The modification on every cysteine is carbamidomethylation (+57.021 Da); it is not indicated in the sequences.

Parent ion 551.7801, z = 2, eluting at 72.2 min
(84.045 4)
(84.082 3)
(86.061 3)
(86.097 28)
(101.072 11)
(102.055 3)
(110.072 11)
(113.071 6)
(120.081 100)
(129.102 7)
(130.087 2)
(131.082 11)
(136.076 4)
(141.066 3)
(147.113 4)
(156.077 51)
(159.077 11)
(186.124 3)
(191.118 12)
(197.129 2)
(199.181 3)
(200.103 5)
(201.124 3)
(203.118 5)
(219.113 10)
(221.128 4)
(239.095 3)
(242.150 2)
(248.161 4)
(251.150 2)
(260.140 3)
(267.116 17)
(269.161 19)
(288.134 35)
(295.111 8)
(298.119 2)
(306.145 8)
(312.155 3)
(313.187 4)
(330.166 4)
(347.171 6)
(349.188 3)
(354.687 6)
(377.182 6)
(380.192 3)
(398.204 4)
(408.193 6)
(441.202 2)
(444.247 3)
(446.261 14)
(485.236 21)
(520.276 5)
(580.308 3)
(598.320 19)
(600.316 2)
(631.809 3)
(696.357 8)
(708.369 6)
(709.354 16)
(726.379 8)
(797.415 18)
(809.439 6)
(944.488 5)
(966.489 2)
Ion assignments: y1 +H at 156.077 | y2 +L at 269.161 | y3 +E at 398.204 | y4 +S at 485.236 | y5 +L at 598.320 | y6 +Q at 726.379 | y7 +A at 797.415 | y8 +F at 944.488 | b2 +GT at 159.077 | b3 +F at 306.145 | b4 +A at 377.182 | y2-H2O at 251.150 | y3-H2O at 380.192 | y5-H2O at 580.308 | y6-H2O at 708.369 | y6-NH3 at 709.354 | y6-H2O 2+ at 354.687 | b2-H2O at 141.066 | b3-H2O at 288.134 | b6-H2O at 600.316 | a2 at 131.082 | a4 at 349.188 | internal FA-CO at 191.118 | internal AQ at 200.103 | internal LS at 201.124 | internal FA at 219.113 | internal QL at 242.150 | internal LSE-H2O at 312.155 | internal AQL at 313.187 | internal LSE at 330.166 | internal FAQ at 347.171 | imm. E-H2O at 84.045 | imm. L/I at 86.097 | imm. Q at 101.072 | imm. E at 102.055 | imm. H at 110.072 | imm. F at 120.081
Likeliest peptide: GTFAQLSELH (near certain, 99%)
PTMs: none | Elemental formula: C49H75N13O16 | Theoretical neutral mass: 1101.5455 Da | Explained intensity: 77% | Bonds covered: 8 of 9 | Stretches of unproven order: G1-T2

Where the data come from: Biological source: Homo sapiens. Sample conditions: material: cord blood-derived erythroid cells; fraction: SCX fraction 3; method: Q Exactive, label-free. For these spectra the fragmentation method was HCD.